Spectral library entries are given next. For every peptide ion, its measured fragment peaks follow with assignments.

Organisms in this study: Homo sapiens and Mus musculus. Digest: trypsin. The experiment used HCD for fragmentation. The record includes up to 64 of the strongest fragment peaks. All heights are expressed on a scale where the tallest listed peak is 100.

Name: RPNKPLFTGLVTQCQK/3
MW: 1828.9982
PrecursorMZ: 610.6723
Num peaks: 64
110.071 27
120.081 47 imm. F
129.102 73 y1-H2O
130.086 23 y1-NH3
136.062 23
136.076 33
143.118 71
147.112 47 y1
171.112 28
175.119 33
183.150 17
185.165 27
211.144 14
254.161 12 b2
258.144 13 y2-NH3
338.182 16
339.723 41
353.722 20 b6^2
378.181 18 y3
399.736 14
404.746 11
413.258 100
427.256 21 b7^2
463.783 17
468.774 19 b8-H2O^2
477.780 12 b8^2
496.304 30 b4
497.287 14 b9-H2O^2
516.314 14
548.834 40
562.832 32 b10^2
590.259 12 y5-NH3
602.291 14
604.672 40 precursor-H2O^3
607.284 66 y5
612.363 23 b11^2
643.370 12
645.353 23
701.618 19
706.335 63
716.394 53
766.387 14
770.386 19
778.904 13
798.474 38
808.382 18
819.439 29 y7
821.896 15
830.907 31
841.447 15
845.439 73
853.501 19 b7
857.434 13
864.446 19
865.459 24
869.450 56
876.458 95 y8
899.514 16
954.546 12 b8
958.506 14
977.505 76 y9
982.540 14
1030.563 16
1124.587 29 y10
Match probability: 0.99

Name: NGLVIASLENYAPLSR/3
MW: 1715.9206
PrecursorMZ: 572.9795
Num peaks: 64
110.072 17
120.081 77
129.102 27
130.087 10
136.075 100 imm. Y
141.102 8 int(AP-CO)
143.118 39 int(GL-CO)
147.113 20
155.081 9
157.134 17 int(IA-CO)
169.097 9 int(AP)
169.134 8
171.113 27 int(GL)
172.072 29 b2
173.129 18 int(SL-CO)
175.119 30 y1
181.097 9
183.113 9 int(SL-H2O)
183.149 12 int(PL-CO)
185.129 16 int(IA)
185.165 25 int(LV-CO)
187.144 8
197.128 11
199.108 10
199.181 11
201.123 28 int(SL)
211.144 9 int(PL)
213.161 14 int(LV)
215.140 14 int(LE-CO)
219.150 11
226.117 8
229.120 13
234.145 7
236.649 21 y4^2
243.135 8 int(LE)
254.152 8
257.160 11 a3
268.131 8 b3-NH3
272.166 10 y5^2
283.143 10
285.156 56 b3
375.238 7 y3
384.224 18 b4
403.233 8
455.261 9 y4-NH3
472.288 99 y4
518.261 20
528.295 12
543.328 51 y5
564.287 8
631.337 30
632.348 12
706.383 33 y6
730.401 16
788.426 12
790.423 8
820.435 41 y7
833.398 8
910.500 9
928.511 20
932.437 9 y8-NH3
949.470 23 y8
1149.582 9 y10
1220.623 10 y11
Match probability: 0.99

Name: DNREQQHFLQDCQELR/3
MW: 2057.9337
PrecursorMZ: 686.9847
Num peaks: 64
110.071 34 imm. H
120.081 35 imm. F
127.086 10
155.081 49
158.093 4 y1-NH3
175.119 19 y1
288.203 13 y2
302.149 32
386.177 4 b3
411.236 7
432.195 5
440.704 34
454.701 38 b7^2
514.237 13
528.235 25 b8^2
551.781 7
552.280 16
584.780 10 b9^2
638.304 4
643.287 8
644.812 5 y10^2
648.310 13 y5
648.968 9
666.311 9
666.815 17
667.316 27
680.296 15
681.310 17 precursor-NH3^3
698.335 5
699.331 7
706.828 4
722.340 6
722.835 10
730.847 9
731.345 18
763.341 18 y6
771.337 26 b6
802.843 6
803.352 9
810.855 10
811.358 35
811.859 51
812.359 59
868.865 6
874.379 6 y7-NH3
876.883 11
877.383 31
877.880 61
886.377 6 b14^2
891.397 39 y7
908.397 18 b7
942.917 5 b15^2
944.502 4
950.415 6
950.919 8
951.416 37
952.403 7
970.930 4
971.413 15
979.426 17
979.925 100
1004.482 45 y8
1006.499 4
1151.551 21 y9
Match probability: 0.99